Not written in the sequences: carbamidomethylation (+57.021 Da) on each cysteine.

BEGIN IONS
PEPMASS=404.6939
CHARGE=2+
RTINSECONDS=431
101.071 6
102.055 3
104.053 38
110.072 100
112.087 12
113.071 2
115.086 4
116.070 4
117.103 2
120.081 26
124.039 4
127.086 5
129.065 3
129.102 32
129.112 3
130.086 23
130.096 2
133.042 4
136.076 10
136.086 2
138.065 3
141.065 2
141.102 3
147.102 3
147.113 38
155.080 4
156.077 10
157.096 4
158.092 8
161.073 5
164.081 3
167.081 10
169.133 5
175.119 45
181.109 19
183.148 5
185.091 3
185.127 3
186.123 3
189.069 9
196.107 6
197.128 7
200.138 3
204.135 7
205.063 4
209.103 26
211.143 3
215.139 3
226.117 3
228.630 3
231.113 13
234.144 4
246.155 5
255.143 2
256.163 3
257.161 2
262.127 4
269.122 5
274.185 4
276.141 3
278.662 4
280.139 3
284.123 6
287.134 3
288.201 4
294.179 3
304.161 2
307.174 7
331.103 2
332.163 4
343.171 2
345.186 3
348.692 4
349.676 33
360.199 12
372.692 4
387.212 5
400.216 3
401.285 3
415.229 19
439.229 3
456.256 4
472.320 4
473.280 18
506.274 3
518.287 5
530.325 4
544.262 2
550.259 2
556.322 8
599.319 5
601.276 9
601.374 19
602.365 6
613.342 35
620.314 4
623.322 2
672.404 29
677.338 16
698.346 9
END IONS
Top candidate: MGM[+15.9949]LNAR
Estimated confidence: very high, 99%
Mods: oxidation on M3
Elemental formula: C31H57N11O10S2
Bonds covered: 6 of 6
Measured neutral mass: 807.373 Da
Fragment ions: M immonium 104.053, R-NH3 immonium 112.087, R immonium 129.112, y1-NH3+ 158.092, a2+ 161.073, y1+ 175.119, b2+ 189.069, y4-NH3++ 228.630, y2+ 246.155, y3-NH3+ 343.171, y3+ 360.199, p-CH4SO++ 372.692, y4-NH3+ 456.256, y4+ 473.280, y5-CH4SO+ 556.322, y6-CH4SO+ 613.342, y5+ 620.314, y6+ 677.338

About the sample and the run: The sample comes from Chlamydomonas reinhardtii. Experimental condition: strain: 21gr (CC-1690, mt+); genotype: wild type; material: cilia. Digestion: trypsin. The peptide ions were fragmented by HCD; the mass spectrometer was Q Exactive HF.